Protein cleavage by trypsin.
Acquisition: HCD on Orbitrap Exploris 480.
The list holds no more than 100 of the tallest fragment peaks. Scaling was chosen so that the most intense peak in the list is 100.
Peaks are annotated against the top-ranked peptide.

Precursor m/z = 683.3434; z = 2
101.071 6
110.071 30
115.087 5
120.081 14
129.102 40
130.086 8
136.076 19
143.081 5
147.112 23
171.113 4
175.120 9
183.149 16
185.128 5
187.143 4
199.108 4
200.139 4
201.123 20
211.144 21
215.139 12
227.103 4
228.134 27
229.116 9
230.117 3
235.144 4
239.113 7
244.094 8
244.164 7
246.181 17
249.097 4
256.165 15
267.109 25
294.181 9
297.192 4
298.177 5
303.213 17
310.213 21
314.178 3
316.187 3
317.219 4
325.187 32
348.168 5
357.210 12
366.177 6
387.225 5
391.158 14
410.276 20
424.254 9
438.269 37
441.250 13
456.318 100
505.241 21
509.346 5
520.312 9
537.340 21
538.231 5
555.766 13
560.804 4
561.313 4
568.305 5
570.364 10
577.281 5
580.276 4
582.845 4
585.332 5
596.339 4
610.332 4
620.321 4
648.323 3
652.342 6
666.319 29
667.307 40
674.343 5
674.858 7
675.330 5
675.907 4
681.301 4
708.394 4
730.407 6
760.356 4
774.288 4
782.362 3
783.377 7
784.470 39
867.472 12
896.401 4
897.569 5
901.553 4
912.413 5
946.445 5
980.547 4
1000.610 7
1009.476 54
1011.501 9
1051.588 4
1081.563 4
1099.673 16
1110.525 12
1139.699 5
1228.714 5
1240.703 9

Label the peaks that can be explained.
y8 (1009.48) | y8++ (505.24) | y2 (303.21) | b3 (256.17) | imm. F (120.08) | y9++ (555.77) | y9 (1110.53) | b4 (357.21) | y1 (175.12) | y6 (783.38) | y5 (652.34) | precursor-H2O++ (674.34) | b2 (143.08) | y7 (912.41) | a2 (115.09)

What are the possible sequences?
AAITPEMSFDKR (confidence 99%)
Likely also present: HEVVDKVIEAVK [z=2] - y1 (147.11) | y2 (246.18) | b2 (267.11) | y3 (317.22) | b3 (366.18) | y10 (1099.67) | y11 (1228.71)